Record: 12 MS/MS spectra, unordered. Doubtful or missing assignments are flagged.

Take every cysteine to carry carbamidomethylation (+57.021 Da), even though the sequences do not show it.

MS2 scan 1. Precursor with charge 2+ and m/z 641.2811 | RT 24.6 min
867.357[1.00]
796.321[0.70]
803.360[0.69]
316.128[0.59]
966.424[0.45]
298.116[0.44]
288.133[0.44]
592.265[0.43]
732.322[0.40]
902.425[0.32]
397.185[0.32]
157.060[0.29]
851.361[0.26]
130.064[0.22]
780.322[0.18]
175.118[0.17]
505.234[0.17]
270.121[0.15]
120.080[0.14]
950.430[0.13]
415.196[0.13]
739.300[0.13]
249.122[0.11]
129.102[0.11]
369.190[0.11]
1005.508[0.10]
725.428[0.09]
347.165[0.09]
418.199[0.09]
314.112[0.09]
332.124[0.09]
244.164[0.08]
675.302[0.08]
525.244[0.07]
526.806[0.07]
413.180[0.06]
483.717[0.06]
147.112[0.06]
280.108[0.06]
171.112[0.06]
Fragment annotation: no ion series assigned
Potential peptides: no confident match
Neutral mass: 1280.548 Da

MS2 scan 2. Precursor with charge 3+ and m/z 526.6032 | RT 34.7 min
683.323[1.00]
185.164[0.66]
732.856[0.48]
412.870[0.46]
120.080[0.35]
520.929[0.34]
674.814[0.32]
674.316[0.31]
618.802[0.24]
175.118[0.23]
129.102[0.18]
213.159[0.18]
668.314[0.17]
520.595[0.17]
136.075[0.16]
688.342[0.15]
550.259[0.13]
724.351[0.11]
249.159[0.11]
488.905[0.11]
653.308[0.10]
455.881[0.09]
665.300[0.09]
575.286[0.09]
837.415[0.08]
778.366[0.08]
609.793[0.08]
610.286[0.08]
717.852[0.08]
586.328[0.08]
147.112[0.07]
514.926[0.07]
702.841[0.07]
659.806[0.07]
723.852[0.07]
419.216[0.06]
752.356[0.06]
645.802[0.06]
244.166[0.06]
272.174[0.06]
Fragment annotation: no ion series assigned
Potential peptides: not identified
Neutral mass: 1576.788 Da

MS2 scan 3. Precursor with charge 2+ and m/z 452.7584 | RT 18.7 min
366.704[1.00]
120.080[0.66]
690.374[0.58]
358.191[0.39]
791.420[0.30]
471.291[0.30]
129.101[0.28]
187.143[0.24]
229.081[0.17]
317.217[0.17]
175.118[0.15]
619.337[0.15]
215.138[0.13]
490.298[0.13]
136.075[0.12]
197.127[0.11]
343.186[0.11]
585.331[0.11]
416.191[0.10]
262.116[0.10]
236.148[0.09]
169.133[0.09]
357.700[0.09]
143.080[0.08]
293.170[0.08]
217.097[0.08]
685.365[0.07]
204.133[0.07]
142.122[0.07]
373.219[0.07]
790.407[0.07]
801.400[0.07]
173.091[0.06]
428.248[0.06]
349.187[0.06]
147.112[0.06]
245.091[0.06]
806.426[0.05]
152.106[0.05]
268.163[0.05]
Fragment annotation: 175.118 (y_1 +R) | 490.298 (y_4 +TTI) | 619.337 (y_5 +E) | 690.374 (y_6 +A) | 791.420 (y_7 +T) | 215.138 (b_2 +LT) | 197.127 (b_2-H2O) | 268.163 (b_3-H2O) | 187.143 (a_2)
Potential peptides: {"LTAETTIR": 0.95}
Calculated mass: 903.5025 Da
Matched intensity: 28%
Neutral mass: 903.502 Da

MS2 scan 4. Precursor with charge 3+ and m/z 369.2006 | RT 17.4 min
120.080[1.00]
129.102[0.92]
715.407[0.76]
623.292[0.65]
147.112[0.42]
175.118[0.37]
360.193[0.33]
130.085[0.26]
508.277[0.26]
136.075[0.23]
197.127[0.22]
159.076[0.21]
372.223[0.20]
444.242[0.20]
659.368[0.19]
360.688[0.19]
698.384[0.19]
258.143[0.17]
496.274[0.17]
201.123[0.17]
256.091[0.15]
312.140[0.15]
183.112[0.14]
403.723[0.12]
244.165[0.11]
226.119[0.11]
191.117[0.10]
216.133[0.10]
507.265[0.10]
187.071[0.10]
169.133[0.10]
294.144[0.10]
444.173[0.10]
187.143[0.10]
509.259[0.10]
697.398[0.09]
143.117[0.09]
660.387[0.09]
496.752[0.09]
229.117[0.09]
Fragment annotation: 147.112 (y_1 +K) | 444.242 (y_4 +PAE) | 659.368 (y_6 +SK) | 403.723 (y_7^2 +F) | 496.752 (y_9^2 +DA) | 229.117 (b_2 +LD) | 129.102 (y_1-H2O) | 130.085 (y_1-NH3) | 258.143 (y_2-H2O) | 201.123 (a_2) | 120.080 (immonium F)
Potential peptides: {"LDAFSKPAEK": 0.95}
Calculated mass: 1104.5815 Da
Matched intensity: 39%
Neutral mass: 1104.580 Da

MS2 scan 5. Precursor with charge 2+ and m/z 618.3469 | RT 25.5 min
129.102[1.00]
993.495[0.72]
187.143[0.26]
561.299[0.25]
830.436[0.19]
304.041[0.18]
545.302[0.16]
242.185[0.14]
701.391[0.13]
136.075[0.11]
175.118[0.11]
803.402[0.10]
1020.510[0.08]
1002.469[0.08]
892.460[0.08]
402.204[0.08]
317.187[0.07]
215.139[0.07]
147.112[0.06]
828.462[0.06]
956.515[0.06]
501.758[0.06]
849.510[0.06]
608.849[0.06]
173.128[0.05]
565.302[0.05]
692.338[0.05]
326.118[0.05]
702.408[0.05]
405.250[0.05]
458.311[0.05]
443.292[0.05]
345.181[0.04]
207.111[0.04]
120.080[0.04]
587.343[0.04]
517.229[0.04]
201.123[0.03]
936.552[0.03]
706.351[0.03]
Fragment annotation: no ion series assigned
Potential peptides: no peptide assigned
Neutral mass: 1234.679 Da

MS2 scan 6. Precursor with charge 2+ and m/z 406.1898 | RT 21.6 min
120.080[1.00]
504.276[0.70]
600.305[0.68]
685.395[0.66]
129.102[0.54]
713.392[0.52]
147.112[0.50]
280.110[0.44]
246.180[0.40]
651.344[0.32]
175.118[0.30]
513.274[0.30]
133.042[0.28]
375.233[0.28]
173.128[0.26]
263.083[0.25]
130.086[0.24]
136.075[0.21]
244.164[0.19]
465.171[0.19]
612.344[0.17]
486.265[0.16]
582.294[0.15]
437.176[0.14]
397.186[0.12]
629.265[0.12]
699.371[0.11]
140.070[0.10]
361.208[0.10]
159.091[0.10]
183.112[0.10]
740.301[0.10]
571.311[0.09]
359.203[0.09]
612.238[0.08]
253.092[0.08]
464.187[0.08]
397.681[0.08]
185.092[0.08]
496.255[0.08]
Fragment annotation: no ion series assigned
Potential peptides: none found
Neutral mass: 810.365 Da

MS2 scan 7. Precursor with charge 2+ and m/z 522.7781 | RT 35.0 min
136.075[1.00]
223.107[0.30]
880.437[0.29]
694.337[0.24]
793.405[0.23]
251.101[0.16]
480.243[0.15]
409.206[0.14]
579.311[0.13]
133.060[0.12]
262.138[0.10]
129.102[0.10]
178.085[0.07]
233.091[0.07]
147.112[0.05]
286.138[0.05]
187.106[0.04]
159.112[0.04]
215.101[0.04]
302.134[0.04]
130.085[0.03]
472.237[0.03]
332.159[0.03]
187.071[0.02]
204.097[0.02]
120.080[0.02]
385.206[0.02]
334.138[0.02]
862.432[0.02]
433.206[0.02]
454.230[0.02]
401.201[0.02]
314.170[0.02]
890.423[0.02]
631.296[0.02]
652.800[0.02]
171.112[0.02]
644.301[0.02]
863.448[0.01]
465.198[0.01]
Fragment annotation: no ion series assigned
Potential peptides: none found
Neutral mass: 1043.542 Da

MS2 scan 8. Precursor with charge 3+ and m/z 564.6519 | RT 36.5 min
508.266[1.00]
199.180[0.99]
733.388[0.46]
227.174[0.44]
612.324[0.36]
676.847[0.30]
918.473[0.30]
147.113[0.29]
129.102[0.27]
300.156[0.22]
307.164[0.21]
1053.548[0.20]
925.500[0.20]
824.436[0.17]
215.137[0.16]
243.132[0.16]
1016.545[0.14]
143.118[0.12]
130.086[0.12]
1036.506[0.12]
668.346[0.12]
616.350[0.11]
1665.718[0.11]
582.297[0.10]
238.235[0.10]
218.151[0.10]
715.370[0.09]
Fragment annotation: 147.113 (y_1 +K) | 616.350 (y_5) | 824.436 (y_7 +AH) | 925.500 (y_8 +T) | 1053.548 (y_9 +Q) | 612.324 (y_11^2 +GI) | 676.847 (y_12^2 +E) | 733.388 (y_13^2 +L) | 227.174 (b_2 +LL) | 129.102 (y_1-H2O) | 130.086 (y_1-NH3) | 300.156 (y_5-NH3^2) | 1036.506 (y_9-NH3) | 668.346 (y_12-NH3^2) | 199.180 (a_2) | 215.137 (int LE-CO) | 243.132 (int LE)
Potential peptides: {"LLLEGIQTAHNNQLK": 0.99}
Calculated mass: 1690.9366 Da
Matched intensity: 67%
Neutral mass: 1690.934 Da

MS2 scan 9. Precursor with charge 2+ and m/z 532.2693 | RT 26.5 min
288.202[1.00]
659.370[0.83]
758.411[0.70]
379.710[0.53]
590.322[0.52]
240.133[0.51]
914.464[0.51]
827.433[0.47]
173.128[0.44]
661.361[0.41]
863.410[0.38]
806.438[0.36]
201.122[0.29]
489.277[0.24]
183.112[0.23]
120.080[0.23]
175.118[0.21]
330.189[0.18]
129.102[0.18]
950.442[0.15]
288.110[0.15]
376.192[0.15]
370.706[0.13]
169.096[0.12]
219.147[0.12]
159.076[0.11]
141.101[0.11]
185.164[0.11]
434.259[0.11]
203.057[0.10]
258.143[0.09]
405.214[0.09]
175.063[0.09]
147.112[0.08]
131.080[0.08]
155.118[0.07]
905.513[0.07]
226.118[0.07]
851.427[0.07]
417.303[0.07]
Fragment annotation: no ion series assigned
Potential peptides: no reliable match
Neutral mass: 1062.524 Da

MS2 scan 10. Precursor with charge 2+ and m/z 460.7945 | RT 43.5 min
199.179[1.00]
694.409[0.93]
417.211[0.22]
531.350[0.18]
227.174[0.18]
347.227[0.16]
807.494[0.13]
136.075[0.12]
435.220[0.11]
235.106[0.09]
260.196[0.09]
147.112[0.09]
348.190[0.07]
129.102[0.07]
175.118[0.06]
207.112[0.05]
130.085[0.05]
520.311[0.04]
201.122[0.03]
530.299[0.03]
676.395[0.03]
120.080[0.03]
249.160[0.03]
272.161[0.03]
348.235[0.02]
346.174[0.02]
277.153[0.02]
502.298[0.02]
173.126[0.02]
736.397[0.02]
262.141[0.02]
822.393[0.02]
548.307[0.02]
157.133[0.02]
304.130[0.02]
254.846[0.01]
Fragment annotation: 147.112 (y_1 +K) | 260.196 (y_2 +I) | 347.227 (y_3 +S) | 531.350 (y_5 +AL) | 694.409 (y_6 +Y) | 807.494 (y_7 +I) | 227.174 (b_2 +LI) | 129.102 (y_1-H2O) | 130.085 (y_1-NH3) | 676.395 (y_6-H2O) | 199.179 (a_2) | 173.126 (int LS-CO) | 201.122 (int LS) | 207.112 (int YA-CO) | 235.106 (int YA) | 249.160 (int IY-CO) | 272.161 (int ALS) | 277.153 (int IY) | 348.190 (int IYA) | 435.220 (int YALS) | 136.075 (immonium Y)
Potential peptides: {"LIYALSIK": 0.95}
Calculated mass: 919.5743 Da
Matched intensity: 86%
Neutral mass: 919.574 Da

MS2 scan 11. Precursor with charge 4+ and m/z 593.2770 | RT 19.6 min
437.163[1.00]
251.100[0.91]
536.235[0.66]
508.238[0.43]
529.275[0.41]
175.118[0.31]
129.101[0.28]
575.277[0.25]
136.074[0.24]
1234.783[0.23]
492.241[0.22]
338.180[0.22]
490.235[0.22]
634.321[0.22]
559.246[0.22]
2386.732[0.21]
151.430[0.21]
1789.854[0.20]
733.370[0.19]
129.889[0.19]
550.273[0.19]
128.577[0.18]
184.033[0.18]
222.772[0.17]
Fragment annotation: no ion series assigned
Potential peptides: no confident match
Neutral mass: 2369.079 Da

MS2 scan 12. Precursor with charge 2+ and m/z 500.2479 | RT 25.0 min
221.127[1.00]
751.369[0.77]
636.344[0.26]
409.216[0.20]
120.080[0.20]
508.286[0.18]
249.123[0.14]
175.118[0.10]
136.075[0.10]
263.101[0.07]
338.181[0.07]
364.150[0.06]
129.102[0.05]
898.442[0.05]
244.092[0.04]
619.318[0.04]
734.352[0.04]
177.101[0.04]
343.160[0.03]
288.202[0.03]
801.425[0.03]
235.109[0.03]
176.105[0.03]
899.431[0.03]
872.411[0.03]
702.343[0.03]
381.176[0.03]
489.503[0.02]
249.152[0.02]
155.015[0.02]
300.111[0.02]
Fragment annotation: 636.344 (y_5) | 751.369 (y_6 +D) | 898.442 (y_7 +F) | 249.123 (b_2 +TF) | 364.150 (b_3 +D) | 129.102 (y_1-H2O) | 619.318 (y_5-NH3) | 221.127 (a_2) | 235.109 (int FD-CO) | 263.101 (int FD) | 120.080 (immonium F)
Potential peptides: {"TFDFRADK": 0.60}
Neutral mass: 998.481 Da

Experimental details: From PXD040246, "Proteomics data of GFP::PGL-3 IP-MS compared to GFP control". The origin of the sample is Caenorhabditis elegans. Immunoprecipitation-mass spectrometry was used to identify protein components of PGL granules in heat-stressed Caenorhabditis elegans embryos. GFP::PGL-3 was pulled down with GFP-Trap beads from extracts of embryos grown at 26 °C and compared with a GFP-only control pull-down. Conditions of this sample: material: embryos; treatment: heat stress (26 °C); extract: GFP-Trap immunoprecipitation. Enzymatic digestion was performed using trypsin. How were the spectra acquired? On Orbitrap Exploris 480, using HCD.